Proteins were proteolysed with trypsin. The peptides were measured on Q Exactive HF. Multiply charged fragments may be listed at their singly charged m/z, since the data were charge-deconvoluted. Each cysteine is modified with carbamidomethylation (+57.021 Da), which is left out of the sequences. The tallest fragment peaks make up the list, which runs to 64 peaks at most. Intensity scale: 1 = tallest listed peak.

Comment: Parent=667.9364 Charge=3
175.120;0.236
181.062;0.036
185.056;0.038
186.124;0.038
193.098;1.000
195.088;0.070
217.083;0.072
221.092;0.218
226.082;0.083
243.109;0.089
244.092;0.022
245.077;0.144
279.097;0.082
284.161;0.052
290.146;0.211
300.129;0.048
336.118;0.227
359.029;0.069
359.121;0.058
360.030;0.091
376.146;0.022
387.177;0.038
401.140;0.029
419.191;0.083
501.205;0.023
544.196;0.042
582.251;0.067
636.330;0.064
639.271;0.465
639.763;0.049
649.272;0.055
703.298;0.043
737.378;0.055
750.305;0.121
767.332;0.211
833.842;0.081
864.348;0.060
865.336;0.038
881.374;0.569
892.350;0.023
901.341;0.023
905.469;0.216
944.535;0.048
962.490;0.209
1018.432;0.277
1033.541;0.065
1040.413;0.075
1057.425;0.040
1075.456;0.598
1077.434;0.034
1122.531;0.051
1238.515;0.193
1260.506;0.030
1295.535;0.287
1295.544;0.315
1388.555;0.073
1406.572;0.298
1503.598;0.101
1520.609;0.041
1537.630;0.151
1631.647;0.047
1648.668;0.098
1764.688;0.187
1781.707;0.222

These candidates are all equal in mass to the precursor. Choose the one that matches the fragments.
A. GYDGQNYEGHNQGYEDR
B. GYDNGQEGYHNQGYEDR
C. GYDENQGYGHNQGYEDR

The answer is C. In terms of matched b and y ions, the counts are 13 for A, 13 for B and 16 for C.

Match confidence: 0.99
Marked peaks: [(175.12, "y1+"), (193.10, "a2+"), (195.09, "GH internal"), (217.08, "DE-CO internal"), (221.09, "b2+"), (226.08, "EN-H2O internal"), (243.11, "NQ internal"), (244.09, "EN internal"), (245.08, "DE internal"), (279.10, "YD internal"), (290.15, "y2+"), (300.13, "NQG internal"), (336.12, "b3+"), (359.12, "DEN internal"), (419.19, "y3+"), (501.21, "y8-NH3++"), (582.25, "y4+"), (639.27, "y5+"), (639.76, "y11-NH3++"), (703.30, "y12-H2O++"), (750.31, "y6-NH3+"), (767.33, "y6+"), (833.84, "y14++"), (864.35, "y7-NH3+"), (881.37, "y7+"), (1018.43, "y8+"), (1075.46, "y9+"), (1238.52, "y10+"), (1295.54, "y11+"), (1406.57, "y12-NH3+"), (1520.61, "y13-NH3+"), (1537.63, "y13+"), (1648.67, "y14-H2O+"), (1764.69, "y15-NH3+"), (1781.71, "y15+")]